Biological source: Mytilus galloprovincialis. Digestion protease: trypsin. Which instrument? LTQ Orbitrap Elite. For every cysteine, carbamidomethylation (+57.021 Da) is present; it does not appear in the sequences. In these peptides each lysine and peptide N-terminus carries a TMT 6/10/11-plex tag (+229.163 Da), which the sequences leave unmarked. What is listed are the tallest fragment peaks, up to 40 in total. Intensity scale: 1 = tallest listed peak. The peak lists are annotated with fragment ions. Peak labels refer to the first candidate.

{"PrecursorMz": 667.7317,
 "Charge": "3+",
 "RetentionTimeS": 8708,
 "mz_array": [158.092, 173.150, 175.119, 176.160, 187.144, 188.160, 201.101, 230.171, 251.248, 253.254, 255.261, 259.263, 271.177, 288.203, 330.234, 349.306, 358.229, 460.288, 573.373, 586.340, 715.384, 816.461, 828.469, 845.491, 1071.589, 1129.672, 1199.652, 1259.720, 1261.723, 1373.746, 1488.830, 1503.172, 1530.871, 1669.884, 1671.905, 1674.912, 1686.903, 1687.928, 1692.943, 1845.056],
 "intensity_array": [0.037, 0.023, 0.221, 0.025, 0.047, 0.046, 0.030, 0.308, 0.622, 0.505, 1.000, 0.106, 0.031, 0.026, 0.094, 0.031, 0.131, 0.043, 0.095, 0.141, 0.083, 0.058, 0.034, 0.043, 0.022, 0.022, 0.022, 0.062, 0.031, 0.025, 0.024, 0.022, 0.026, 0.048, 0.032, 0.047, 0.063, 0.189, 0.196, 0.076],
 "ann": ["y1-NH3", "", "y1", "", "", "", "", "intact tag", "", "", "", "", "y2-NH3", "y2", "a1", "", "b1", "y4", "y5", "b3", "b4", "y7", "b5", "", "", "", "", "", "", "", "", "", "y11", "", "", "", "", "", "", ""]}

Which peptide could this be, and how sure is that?
QLDELKNELATLR 99%

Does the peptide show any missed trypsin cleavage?
1 altogether: after K6.

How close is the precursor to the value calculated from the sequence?
That is an error of +3.0 ppm, since the calculated m/z is 667.7297.

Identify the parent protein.
Large ribosomal subunit protein uL29 (MGAL_10B068242, A0A8B6EN17), residues 20 to 32.